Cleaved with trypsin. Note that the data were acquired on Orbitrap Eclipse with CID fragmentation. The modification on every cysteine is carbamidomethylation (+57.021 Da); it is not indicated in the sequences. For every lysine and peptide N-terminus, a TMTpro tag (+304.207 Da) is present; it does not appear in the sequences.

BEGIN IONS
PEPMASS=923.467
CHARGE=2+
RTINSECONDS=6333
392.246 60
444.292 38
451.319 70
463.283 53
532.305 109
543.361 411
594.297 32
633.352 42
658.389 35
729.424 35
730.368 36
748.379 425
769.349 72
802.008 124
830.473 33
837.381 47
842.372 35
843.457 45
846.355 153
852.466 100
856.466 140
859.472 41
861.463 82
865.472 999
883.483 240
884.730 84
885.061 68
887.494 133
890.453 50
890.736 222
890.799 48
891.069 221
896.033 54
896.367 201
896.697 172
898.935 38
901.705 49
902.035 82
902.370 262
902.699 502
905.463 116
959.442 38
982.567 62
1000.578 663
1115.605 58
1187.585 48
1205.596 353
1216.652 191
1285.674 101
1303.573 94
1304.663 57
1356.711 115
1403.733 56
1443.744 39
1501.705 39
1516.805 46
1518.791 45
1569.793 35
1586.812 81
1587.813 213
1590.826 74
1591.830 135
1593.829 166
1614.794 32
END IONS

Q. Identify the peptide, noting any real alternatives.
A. SAS(+79.97)TDLGTADVVLGR
Certainty: 98%

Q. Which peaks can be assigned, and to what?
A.
444.292	y4
543.361	y5
658.389	y6
729.424	y7
830.473	y8
887.494	y9
1000.578	y10
1115.605	y11
1216.652	y12
392.246	b1
463.283	b2
846.355	b5
959.442	b6
1303.573	b10
1501.705	b12
1614.794	b13
982.567	y10-H2O
1285.674	y13-H3PO4
1356.711	y14-H3PO4
532.305	b3-H3PO4
633.352	b4-H3PO4
748.379	b5-H3PO4
861.463	b6-H3PO4
1205.596	b10-H3PO4
1304.663	b11-H3PO4
1403.733	b12-H3PO4
1516.805	b13-H3PO4

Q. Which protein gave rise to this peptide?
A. R3H domain-containing protein 2 (R3hdm2, Q80TM6), residues 921 to 935.